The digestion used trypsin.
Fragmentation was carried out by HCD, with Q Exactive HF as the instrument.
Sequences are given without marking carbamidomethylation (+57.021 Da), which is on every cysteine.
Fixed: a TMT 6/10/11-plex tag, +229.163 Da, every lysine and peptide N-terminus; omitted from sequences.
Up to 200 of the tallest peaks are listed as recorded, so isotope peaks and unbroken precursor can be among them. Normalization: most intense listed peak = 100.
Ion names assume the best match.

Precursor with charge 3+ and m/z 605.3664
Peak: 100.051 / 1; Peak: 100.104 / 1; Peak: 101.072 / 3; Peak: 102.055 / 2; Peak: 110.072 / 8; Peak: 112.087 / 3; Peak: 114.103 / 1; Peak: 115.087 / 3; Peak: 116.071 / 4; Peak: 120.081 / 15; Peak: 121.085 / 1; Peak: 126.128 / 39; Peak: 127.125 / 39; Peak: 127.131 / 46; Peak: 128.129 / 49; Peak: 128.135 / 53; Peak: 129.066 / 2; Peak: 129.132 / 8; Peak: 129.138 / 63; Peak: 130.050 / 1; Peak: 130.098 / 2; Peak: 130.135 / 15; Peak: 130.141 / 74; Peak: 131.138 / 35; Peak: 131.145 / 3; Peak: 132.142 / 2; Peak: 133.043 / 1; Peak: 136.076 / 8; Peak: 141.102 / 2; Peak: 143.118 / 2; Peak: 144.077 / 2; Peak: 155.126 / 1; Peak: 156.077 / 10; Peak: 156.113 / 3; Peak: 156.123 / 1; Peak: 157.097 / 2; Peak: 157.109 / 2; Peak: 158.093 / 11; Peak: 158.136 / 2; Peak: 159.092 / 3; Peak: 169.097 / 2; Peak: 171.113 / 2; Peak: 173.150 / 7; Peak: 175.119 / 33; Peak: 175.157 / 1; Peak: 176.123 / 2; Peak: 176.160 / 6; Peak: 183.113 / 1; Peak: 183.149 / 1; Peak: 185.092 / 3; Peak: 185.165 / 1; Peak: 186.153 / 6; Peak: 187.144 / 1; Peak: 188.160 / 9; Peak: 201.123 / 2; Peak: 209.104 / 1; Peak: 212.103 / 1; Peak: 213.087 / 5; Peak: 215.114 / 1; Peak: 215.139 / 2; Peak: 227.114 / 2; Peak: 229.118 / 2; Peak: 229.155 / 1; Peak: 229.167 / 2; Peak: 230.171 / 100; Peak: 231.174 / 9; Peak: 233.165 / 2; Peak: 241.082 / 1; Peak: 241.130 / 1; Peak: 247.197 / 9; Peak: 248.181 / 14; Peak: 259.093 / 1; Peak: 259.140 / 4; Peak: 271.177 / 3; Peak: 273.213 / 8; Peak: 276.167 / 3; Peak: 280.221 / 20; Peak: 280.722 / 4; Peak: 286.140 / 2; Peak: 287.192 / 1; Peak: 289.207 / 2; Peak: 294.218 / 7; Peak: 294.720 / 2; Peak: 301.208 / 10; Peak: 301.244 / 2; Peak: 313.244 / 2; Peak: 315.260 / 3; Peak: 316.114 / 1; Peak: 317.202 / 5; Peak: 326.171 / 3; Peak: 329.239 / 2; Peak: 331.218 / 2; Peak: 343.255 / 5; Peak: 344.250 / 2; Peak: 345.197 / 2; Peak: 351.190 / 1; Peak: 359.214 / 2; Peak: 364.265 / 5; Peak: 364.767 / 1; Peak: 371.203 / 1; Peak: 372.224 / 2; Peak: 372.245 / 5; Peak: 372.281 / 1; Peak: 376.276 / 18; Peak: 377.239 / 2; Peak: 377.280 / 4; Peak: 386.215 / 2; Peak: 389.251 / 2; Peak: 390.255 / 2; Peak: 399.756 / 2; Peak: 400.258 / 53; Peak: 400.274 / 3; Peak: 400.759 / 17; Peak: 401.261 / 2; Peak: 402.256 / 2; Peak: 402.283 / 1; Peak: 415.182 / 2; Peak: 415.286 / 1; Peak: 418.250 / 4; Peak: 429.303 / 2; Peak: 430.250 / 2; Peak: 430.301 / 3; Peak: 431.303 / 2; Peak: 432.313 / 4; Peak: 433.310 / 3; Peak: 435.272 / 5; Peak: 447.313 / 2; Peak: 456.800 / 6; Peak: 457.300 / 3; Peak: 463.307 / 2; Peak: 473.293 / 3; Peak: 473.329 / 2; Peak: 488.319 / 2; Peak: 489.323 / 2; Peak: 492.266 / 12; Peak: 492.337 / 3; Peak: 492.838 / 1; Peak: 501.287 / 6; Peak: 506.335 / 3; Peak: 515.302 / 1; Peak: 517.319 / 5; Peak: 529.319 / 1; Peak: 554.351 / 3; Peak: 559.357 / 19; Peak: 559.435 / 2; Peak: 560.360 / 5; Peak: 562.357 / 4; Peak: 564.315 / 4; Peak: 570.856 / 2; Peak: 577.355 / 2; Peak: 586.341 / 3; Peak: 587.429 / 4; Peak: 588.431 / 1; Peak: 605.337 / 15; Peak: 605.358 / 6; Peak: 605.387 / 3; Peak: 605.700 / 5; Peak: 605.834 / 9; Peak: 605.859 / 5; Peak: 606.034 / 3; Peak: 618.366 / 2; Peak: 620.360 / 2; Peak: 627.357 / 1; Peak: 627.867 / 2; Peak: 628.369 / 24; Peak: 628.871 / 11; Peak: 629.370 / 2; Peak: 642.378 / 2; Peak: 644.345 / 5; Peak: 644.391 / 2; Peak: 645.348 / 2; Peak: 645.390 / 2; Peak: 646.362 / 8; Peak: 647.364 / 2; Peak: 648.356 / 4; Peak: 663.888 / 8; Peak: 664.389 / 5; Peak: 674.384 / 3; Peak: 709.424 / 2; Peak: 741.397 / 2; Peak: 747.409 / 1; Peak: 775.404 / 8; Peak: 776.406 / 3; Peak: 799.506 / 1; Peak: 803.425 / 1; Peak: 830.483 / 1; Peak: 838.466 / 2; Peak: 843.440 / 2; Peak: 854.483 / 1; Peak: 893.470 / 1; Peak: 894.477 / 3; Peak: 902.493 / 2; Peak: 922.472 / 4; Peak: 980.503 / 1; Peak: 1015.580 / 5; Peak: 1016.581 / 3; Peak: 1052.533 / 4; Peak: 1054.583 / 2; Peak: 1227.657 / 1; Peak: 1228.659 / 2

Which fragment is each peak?
175.119 is y1 +R, 276.167 is y2 +T, 389.251 is y3 +I, 488.319 is y4 +V, 559.357 is y5 +A, 674.384 is y6 +D, 803.425 is y7 +E, 902.493 is y8 +V, 1015.580 is y9 +L, 1227.657 is y11 +PD, 587.429 is b1 +K, 294.218 is b1²⁺, 799.506 is b3 +PD, 400.258 is b3²⁺, 456.800 is b4²⁺ +L, 506.335 is b5²⁺ +V, 570.856 is b6²⁺ +E, 628.369 is b7²⁺ +D, 663.888 is b8²⁺ +A, 157.109 is y1-H2O, 158.093 is y1-NH3, 259.140 is y2-NH3, 372.224 is y3-NH3, 271.177 is y5-H2O²⁺, 559.435 is a1, 286.140 is internal DAV, 316.114 is internal EDA, 326.171 is internal PDL, 415.182 is internal VEDA, 102.055 is Imm-E, 112.087 is Imm-R-NH3, 230.171 is cleaved tag, 126.128 is reporter, 127.125 is reporter, 127.131 is reporter, 128.129 is reporter, 128.135 is reporter, 129.132 is reporter, 129.138 is reporter, 130.135 is reporter, 130.141 is reporter, 131.138 is reporter, 131.145 is reporter, 132.142 is reporter+i, 176.123 is y1+i, 231.174 is cleaved tag+i, 294.720 is b1²⁺+i, 400.759 is b3²⁺+i, 401.261 is b3²⁺+2i, 457.300 is b4²⁺+i, 560.360 is y5+i, 588.431 is b1+i, 628.871 is b7²⁺+i, 629.370 is b7²⁺+2i, 664.389 is b8²⁺+i, 1016.581 is y9+i, 1228.659 is y11+i

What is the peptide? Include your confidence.
1) KPDLVEDAVITR: 0.99

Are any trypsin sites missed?
The peptide contains none.

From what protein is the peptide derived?
Myosin motor domain-containing protein (EMIHUDRAFT_437298, R1BSE1), residues 603 to 614 (other genes whose proteins hold it: 3).

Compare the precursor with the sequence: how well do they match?
Against the calculated m/z of 605.3644, the error is +3.2 ppm.